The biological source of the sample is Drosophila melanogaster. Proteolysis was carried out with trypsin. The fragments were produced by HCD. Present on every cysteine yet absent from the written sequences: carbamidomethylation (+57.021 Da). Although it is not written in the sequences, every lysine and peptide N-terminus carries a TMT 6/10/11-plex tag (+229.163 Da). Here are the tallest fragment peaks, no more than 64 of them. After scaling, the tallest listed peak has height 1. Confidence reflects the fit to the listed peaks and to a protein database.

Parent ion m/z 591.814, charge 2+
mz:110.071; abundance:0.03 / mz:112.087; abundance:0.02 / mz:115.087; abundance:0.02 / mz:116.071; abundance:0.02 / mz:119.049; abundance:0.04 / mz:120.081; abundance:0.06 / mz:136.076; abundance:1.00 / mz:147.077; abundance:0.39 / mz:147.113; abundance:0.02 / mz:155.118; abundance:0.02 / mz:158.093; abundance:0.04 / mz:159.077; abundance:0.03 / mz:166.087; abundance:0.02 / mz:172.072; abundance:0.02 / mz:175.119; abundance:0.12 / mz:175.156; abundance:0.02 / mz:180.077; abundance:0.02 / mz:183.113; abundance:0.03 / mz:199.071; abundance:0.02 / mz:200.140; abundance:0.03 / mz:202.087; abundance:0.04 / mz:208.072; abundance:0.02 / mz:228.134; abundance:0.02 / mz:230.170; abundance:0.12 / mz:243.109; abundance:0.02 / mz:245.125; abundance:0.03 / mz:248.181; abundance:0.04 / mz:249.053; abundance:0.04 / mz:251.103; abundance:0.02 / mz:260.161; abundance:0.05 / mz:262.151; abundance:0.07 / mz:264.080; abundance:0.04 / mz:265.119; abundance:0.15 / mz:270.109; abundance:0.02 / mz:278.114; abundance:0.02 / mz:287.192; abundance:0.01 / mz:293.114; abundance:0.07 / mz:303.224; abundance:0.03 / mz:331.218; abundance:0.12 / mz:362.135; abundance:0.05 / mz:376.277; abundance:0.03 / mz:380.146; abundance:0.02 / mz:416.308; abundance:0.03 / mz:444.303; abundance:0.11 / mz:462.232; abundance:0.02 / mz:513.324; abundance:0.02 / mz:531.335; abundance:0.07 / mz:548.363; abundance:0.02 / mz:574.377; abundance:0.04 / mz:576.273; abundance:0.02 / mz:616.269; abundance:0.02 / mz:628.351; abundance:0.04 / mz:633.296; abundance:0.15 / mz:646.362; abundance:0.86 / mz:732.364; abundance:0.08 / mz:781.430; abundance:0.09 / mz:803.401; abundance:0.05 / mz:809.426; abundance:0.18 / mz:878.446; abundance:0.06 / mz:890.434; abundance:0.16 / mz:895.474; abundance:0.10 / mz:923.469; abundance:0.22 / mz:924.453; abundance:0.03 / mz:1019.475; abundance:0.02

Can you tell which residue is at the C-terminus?
Glutamine [Q].

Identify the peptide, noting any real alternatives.
TLSDYNIQ, probability 0.99

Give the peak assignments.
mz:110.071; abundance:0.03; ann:? / mz:112.087; abundance:0.02; ann:? / mz:115.087; abundance:0.02; ann:? / mz:116.071; abundance:0.02; ann:? / mz:119.049; abundance:0.04; ann:? / mz:120.081; abundance:0.06; ann:? / mz:136.076; abundance:1.00; ann:imm. Y / mz:147.077; abundance:0.39; ann:y1 / mz:147.113; abundance:0.02; ann:? / mz:155.118; abundance:0.02; ann:? / mz:158.093; abundance:0.04; ann:? / mz:159.077; abundance:0.03; ann:? / mz:166.087; abundance:0.02; ann:? / mz:172.072; abundance:0.02; ann:? / mz:175.119; abundance:0.12; ann:? / mz:175.156; abundance:0.02; ann:? / mz:180.077; abundance:0.02; ann:? / mz:183.113; abundance:0.03; ann:? / mz:199.071; abundance:0.02; ann:? / mz:200.140; abundance:0.03; ann:NI-CO internal / mz:202.087; abundance:0.04; ann:? / mz:208.072; abundance:0.02; ann:? / mz:228.134; abundance:0.02; ann:NI internal / mz:230.170; abundance:0.12; ann:intact tag / mz:243.109; abundance:0.02; ann:? / mz:245.125; abundance:0.03; ann:? / mz:248.181; abundance:0.04; ann:? / mz:249.053; abundance:0.04; ann:? / mz:251.103; abundance:0.02; ann:? / mz:260.161; abundance:0.05; ann:y2 / mz:262.151; abundance:0.07; ann:? / mz:264.080; abundance:0.04; ann:? / mz:265.119; abundance:0.15; ann:? / mz:270.109; abundance:0.02; ann:? / mz:278.114; abundance:0.02; ann:YN internal / mz:287.192; abundance:0.01; ann:? / mz:293.114; abundance:0.07; ann:? / mz:303.224; abundance:0.03; ann:a1 / mz:331.218; abundance:0.12; ann:b1 / mz:362.135; abundance:0.05; ann:? / mz:376.277; abundance:0.03; ann:? / mz:380.146; abundance:0.02; ann:? / mz:416.308; abundance:0.03; ann:a2 / mz:444.303; abundance:0.11; ann:b2 / mz:462.232; abundance:0.02; ann:? / mz:513.324; abundance:0.02; ann:b3-H2O / mz:531.335; abundance:0.07; ann:b3 / mz:548.363; abundance:0.02; ann:? / mz:574.377; abundance:0.04; ann:? / mz:576.273; abundance:0.02; ann:? / mz:616.269; abundance:0.02; ann:? / mz:628.351; abundance:0.04; ann:b4-H2O / mz:633.296; abundance:0.15; ann:? / mz:646.362; abundance:0.86; ann:b4 / mz:732.364; abundance:0.08; ann:? / mz:781.430; abundance:0.09; ann:a5 / mz:803.401; abundance:0.05; ann:? / mz:809.426; abundance:0.18; ann:b5 / mz:878.446; abundance:0.06; ann:? / mz:890.434; abundance:0.16; ann:? / mz:895.474; abundance:0.10; ann:a6 / mz:923.469; abundance:0.22; ann:b6 / mz:924.453; abundance:0.03; ann:? / mz:1019.475; abundance:0.02; ann:?

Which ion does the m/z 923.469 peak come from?
Peak m/z 923.469 -> b6: the first 6 residues (TLSDYN), charge 1+.

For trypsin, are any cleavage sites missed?
No.

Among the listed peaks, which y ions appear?
y1 and y2.